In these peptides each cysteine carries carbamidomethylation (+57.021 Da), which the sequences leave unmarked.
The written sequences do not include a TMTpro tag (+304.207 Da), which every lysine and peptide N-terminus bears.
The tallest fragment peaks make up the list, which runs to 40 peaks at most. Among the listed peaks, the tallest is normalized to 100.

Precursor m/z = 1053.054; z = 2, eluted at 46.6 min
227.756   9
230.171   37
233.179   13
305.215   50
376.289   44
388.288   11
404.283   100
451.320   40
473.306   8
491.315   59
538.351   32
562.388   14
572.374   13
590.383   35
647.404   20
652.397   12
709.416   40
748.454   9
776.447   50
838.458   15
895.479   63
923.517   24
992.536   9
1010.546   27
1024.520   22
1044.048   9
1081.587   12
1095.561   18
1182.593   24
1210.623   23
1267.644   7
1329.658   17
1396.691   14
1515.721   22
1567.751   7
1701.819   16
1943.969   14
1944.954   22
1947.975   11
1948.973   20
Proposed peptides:
1. VSVGEFSAEGEGNSK [near certain, 99%]
Elemental formula: C78[13C]14H147N19[15N]4O32; Calculated mass: 2104.0934 Da; Bond coverage: 14 of 14; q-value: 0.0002; Protein match: Double-stranded RNA-binding protein Staufen homolog 2 (STAU2, Q9NUL3); Organism: Homo sapiens; Measured neutral mass: 2104.093 Da
Fragment matches: 451.32 (y1) | 538.35 (y2) | 652.40 (y3) | 709.42 (y4) | 838.46 (y5) | 895.48 (y6) | 1024.52 (y7) | 1095.56 (y8) | 1182.59 (y9) | 1329.66 (y10) | 1515.72 (y12) | 1701.82 (y14) | 404.28 (b1) | 491.32 (b2) | 590.38 (b3) | 647.40 (b4) | 776.45 (b5) | 923.52 (b6) | 1010.55 (b7) | 1081.59 (b8) | 1210.62 (b9) | 1267.64 (b10) | 1396.69 (b11) | 1567.75 (b13) | 473.31 (b2-H2O) | 572.37 (b3-H2O) | 992.54 (b7-H2O) | 376.29 (a1) | 562.39 (a3) | 748.45 (a5) | 1044.05 (parent-H2O^2) | 305.22 (whole tag)

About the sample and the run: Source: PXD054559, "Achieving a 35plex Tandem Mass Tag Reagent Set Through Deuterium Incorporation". Derived from Homo sapiens. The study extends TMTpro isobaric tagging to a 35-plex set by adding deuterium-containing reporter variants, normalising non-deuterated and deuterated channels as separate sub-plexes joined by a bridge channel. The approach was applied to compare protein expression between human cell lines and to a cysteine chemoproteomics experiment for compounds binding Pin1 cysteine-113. Experimental condition: material: cells. Peptides were generated by digestion with trypsin. Ion dissociation was performed by HCD.